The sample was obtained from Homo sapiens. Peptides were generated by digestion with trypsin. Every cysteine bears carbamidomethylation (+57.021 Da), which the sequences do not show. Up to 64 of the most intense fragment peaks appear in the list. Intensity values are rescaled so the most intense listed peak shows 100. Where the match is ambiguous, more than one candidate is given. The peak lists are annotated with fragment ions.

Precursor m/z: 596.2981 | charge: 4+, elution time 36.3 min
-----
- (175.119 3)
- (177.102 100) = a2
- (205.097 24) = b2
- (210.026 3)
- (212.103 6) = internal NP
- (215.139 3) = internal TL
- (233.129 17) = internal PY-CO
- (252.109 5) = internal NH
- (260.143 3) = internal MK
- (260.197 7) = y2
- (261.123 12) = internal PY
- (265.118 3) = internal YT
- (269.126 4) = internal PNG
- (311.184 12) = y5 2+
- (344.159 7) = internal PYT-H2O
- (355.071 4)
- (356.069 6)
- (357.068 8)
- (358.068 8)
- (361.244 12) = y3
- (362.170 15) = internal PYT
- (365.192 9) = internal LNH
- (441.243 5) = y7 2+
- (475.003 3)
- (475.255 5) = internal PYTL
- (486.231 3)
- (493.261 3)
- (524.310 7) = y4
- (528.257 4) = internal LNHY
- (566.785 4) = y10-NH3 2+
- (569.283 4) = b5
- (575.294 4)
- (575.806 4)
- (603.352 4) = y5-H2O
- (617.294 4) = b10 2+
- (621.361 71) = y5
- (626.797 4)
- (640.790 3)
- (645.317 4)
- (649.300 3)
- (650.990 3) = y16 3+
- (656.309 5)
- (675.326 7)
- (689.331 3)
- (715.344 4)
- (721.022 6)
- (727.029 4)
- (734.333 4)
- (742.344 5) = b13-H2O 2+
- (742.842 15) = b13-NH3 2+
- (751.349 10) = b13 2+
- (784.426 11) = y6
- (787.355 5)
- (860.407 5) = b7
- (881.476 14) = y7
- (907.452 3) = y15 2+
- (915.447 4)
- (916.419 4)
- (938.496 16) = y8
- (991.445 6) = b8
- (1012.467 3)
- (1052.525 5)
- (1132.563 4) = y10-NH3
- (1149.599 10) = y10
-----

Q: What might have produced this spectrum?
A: GFLNHYQMKNPNGPYPYTLK
Match probability: 99%

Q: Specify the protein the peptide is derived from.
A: Heterogeneous nuclear ribonucleoprotein L (HNRNPL, P14866), residues 560 to 579.

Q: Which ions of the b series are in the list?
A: b2, b5, b7, b8, b10 and b13.